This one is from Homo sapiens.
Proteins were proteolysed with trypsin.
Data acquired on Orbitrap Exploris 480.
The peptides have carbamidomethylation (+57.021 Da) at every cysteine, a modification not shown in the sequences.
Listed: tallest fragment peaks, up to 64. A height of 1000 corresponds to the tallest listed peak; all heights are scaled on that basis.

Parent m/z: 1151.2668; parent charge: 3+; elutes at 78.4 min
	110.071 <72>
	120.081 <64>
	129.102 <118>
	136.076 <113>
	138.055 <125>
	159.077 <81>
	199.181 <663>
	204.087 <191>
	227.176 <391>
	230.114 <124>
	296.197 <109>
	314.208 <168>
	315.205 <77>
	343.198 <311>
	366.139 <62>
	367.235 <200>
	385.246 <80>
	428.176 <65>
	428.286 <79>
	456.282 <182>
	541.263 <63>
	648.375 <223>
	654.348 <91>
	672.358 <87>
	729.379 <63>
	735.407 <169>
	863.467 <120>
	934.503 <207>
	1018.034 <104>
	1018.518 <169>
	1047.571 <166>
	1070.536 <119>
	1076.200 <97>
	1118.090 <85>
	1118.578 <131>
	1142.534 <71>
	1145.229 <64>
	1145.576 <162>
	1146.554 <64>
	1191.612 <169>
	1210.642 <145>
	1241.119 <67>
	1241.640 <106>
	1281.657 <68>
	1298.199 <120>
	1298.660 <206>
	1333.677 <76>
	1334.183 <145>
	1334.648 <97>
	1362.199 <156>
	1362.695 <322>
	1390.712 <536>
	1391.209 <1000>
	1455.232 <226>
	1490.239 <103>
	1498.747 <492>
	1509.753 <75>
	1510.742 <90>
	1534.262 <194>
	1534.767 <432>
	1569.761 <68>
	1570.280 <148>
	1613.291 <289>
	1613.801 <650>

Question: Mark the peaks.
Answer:
* 648.375 = y(5)
* 735.407 = y(6) +S
* 863.467 = y(7) +Q
* 934.503 = y(8) +A
* 1047.571 = y(9) +L
* 1210.642 = y(10) +Y
* 1509.753 = y(13) +NNA
* 1018.034 = y(17)++
* 1118.090 = y(19)++ +TV
* 1191.612 = y(20)++ +F
* 1333.677 = y(23)++ +ANV
* 1362.199 = y(24)++ +G
* 1390.712 = y(25)++ +G
* 1455.232 = y(26)++ +E
* 1498.747 = y(27)++ +S
* 1534.262 = y(28)++ +A
* 1613.291 = y(30)++ +SA
* 227.176 = b(2) +II
* 314.208 = b(3) +S
* 385.246 = b(4) +A
* 456.282 = b(5) +A
* 672.358 = b(7) +SE
* 729.379 = b(8) +G
* 1070.536 = b(12)
* 129.102 = y(1)-H2O
* 1490.239 = y(27)-NH3++
* 296.197 = b(3)-H2O
* 367.235 = b(4)-H2O
* 654.348 = b(7)-H2O
* 199.181 = a(2)
* 428.286 = a(5)
* 1145.576 = precursor-NH3+++
* 159.077 = int(SA)
* 230.114 = int(SAA)
* 343.198 = int(ISAA)
* 120.081 = immonium F
* 136.076 = immonium Y
* 1334.183 = y(23)++ 13C
* 1362.695 = y(24)++ 13C
* 1391.209 = y(25)++ 13C
* 1534.767 = y(28)++ 13C
* 1613.801 = y(30)++ 13C

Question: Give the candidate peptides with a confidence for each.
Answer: IISAASEGGANVFTVSYFKNNAYLAQSPQLYK
Chance of being right: 0.99

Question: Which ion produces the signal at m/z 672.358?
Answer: m/z 672.358 is b(7): the first 7 residues (IISAASE), charge 1+.